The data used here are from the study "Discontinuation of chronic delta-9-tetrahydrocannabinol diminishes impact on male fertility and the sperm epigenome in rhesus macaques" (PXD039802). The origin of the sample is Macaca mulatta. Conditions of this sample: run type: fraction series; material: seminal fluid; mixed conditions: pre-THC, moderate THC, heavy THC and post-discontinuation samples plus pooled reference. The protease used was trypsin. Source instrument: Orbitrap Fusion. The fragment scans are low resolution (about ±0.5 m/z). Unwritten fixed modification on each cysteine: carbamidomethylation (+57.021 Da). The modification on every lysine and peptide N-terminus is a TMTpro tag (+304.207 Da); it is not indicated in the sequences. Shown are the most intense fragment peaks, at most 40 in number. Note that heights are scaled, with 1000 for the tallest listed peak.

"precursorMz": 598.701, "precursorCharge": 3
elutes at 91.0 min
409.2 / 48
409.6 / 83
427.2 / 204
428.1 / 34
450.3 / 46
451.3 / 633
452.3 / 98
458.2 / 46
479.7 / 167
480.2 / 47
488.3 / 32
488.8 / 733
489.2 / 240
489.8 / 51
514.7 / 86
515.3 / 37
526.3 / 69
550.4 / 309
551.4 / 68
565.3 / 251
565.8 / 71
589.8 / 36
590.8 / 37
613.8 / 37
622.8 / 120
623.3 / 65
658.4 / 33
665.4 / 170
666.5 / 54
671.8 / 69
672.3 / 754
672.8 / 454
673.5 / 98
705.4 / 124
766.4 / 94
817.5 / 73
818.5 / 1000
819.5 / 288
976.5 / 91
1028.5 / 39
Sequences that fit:
1) N[Deamidated]TLAIPLTDVK: probable, 95%
Elemental formula: C69[13C]14H142N14[15N]4O24
Matched intensity: 75%
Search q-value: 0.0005
Residues the ladder does not order: N1-A4
Peak identities:
* 409.6 = b5^2
* 451.3 = y1
* 452.3 = y1+i
* 458.2 = b6^2
* 479.7 = y6-H2O^2
* 488.8 = y6^2
* 514.7 = b7^2
* 550.4 = y2
* 551.4 = y2+i
* 565.3 = b8^2
* 613.8 = b9-H2O^2
* 622.8 = b9^2
* 665.4 = y3
* 666.5 = y3+i
* 672.3 = b10^2
* 705.4 = b4
* 766.4 = y4
* 818.5 = b5
* 819.5 = b5+i
* 976.5 = y6
* 1028.5 = b7